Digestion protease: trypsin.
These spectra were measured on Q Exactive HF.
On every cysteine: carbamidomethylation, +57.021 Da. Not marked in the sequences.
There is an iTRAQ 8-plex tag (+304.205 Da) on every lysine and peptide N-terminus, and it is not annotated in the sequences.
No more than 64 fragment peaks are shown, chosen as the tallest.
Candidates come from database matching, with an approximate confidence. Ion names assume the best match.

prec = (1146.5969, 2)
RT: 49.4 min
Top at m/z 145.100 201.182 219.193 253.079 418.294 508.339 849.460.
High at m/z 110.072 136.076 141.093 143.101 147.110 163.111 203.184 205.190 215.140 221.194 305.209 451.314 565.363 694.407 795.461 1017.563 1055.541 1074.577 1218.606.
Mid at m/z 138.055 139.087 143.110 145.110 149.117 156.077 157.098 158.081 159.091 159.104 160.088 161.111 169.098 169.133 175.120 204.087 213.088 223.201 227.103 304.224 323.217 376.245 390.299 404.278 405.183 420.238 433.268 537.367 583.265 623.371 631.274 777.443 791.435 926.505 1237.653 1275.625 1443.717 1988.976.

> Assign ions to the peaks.
b1 = 418.294, y2 = 508.339, y5 = 849.460, b6 = 1055.541, Y immonium = 136.076, y1 = 451.314, b3 = 694.407, b2 = 565.363, y8 = 1074.577, b4 = 795.461, b7 = 1218.606, y7 = 1017.563, a1 = 390.299, b8 = 1275.625, internal PA = 169.098, y3 = 623.371, y9 = 1237.653, b5 = 926.505, b10 = 1443.717, internal PE = 227.103, b4-H2O = 777.443, a2 = 537.367

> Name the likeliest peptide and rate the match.
IFETMEYGPAPEDGK (prob. 90%)

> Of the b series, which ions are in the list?
b1, b2, b3, b4, b5, b6, b7, b8 and b10.

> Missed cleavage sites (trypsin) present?
It has none.

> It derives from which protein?
Putative aldehyde dehydrogenase 5, mitochondrial-like (C7M84_002803, A0A423TPV3), residues 18 to 32.